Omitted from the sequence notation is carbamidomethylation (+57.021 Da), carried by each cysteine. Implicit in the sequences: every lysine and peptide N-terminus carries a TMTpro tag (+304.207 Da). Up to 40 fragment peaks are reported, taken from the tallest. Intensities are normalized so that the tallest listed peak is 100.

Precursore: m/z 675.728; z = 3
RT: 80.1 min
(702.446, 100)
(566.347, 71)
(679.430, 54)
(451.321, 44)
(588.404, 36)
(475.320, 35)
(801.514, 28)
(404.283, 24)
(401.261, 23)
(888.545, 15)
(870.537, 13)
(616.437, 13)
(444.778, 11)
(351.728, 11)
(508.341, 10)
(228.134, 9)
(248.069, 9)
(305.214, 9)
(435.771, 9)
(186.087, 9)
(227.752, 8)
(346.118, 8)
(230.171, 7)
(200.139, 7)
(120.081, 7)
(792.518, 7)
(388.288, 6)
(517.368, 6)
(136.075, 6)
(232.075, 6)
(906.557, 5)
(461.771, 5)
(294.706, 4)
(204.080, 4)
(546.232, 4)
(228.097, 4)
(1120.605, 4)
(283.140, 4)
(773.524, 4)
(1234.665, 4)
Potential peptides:
1) VALNVSCANLLDK | 0.99
Chemical formula: C76[13C]14H155N19[15N]4O26S
Share of listed intensity explained: 80%
Organism: Homo sapiens
Ion assignments:
(702.446, 100) (b4)
(566.347, 71) (y2)
(679.430, 54) (y3)
(451.321, 44) (y1)
(588.404, 36) (b3)
(475.320, 35) (b2)
(801.514, 28) (b5)
(404.283, 24) (b1)
(401.261, 23) (unassigned)
(888.545, 15) (b6)
(870.537, 13) (b6-H2O)
(616.437, 13) (unassigned)
(444.778, 11) (y5-H2O^2+)
(351.728, 11) (unassigned)
(508.341, 10) (unassigned)
(228.134, 9) (LN internal)
(248.069, 9) (SC internal)
(305.214, 9) (intact tag)
(435.771, 9) (unassigned)
(186.087, 9) (AN internal)
(227.752, 8) (unassigned)
(346.118, 8) (CAN internal)
(230.171, 7) (unassigned)
(200.139, 7) (LN-CO internal)
(120.081, 7) (unassigned)
(792.518, 7) (y4)
(388.288, 6) (unassigned)
(517.368, 6) (unassigned)
(136.075, 6) (unassigned)
(232.075, 6) (CA internal)
(906.557, 5) (y5)
(461.771, 5) (unassigned)
(294.706, 4) (unassigned)
(204.080, 4) (CA-CO internal)
(546.232, 4) (unassigned)
(228.097, 4) (unassigned)
(1120.605, 4) (y7-NH3)
(283.140, 4) (unassigned)
(773.524, 4) (a5)
(1234.665, 4) (unassigned)

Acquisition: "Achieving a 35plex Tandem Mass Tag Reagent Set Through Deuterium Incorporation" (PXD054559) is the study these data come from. The biological material was derived from Homo sapiens. Sample details: material: cells. Protease: trypsin. Fragment ions were generated by HCD.